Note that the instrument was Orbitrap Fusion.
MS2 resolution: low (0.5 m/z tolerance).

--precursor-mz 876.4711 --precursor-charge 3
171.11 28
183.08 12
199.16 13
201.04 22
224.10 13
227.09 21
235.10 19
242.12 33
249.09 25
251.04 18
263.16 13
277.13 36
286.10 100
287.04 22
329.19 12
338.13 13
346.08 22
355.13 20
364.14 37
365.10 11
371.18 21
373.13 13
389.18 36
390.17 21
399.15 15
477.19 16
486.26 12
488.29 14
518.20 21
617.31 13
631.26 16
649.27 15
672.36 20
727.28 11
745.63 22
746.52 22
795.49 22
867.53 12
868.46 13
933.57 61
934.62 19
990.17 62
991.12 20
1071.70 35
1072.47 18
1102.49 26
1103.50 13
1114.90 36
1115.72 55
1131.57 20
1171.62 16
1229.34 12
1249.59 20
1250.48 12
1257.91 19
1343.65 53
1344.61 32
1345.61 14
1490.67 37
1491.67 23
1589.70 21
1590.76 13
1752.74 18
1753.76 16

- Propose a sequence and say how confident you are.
  LGDLSYLIYVFPDR[+10.0083]PK[+8.0142]DEVFSK[+8.0142]
Reliability: very high, 99%

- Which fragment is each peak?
  242.12  y2
389.18  y3
488.29  y4
617.31  y5
868.46  y7
1131.57  y9
1343.65  y11
672.36  y11++
1490.67  y12
1589.70  y13
795.49  y13++
1752.74  y14
933.57  y15++
990.17  y16++
1071.70  y17++
1114.90  y18++
1171.62  y19++
1229.34  y20++
1257.91  y21++
171.11  b2
286.10  b3
399.15  b4
486.26  b5
649.27  b6
224.10  y2-H2O
631.26  b6-H2O
371.18  y3-H2O or a4
1344.61  y11 13C
1491.67  y12 13C
1590.76  y13 13C
1753.76  y14 13C

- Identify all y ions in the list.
  y2, y3, y4, y5, y7, y9, y11, y12, y13, y14, y15, y16, y17, y18, y19, y20 and y21.

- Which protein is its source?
  Signal transducer and activator of transcription 5A (STAT5A, P42229), residues 660 to 681.

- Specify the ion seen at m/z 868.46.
  The peak at m/z 868.46 is assigned to y7, which represents the last 7 residues (KDEVFSK), charge 1+.

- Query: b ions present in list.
  b2, b3, b4, b5 and b6.